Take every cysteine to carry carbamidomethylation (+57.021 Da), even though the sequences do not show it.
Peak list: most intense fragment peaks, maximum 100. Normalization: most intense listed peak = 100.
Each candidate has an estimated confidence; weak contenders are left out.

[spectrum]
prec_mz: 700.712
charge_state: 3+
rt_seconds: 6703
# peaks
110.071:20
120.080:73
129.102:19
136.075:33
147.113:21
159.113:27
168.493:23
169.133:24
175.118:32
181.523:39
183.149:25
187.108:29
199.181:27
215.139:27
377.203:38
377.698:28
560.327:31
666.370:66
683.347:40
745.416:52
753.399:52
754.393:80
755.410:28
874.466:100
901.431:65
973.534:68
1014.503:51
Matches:
1. HADVFLAM[+15.9949]LLVESVAALER (fairly confident)
PTMs: oxidation on M8; Formula: C94H154N24O28S; Theoretical neutral mass: 2099.1085 Da; Explained intensity: 59%; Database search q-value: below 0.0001; Taxon: Toxoplasma gondii; Order not fixed by the main ion series: H1-L6, S13-E18
Explained peaks: 874.47 y8; 754.39 b7; 120.08 F immonium; 973.53 y9; 901.43 b8; 745.42 y7; 1014.50 b9; 683.35 b6; 175.12 y1; 187.11 int(SV); 377.70 b7^2; 159.11 int(SV-CO); 110.07 H immonium

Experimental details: In terms of species, the sample is from Toxoplasma gondii ME49. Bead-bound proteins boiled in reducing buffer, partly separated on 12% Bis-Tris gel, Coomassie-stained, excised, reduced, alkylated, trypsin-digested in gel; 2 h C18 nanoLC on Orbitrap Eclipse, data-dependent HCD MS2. Conditions of this sample: strain: ME49; extract: in-gel tryptic digest. Peptides were generated by digestion with trypsin. Tandem mass spectra were obtained on Orbitrap Eclipse.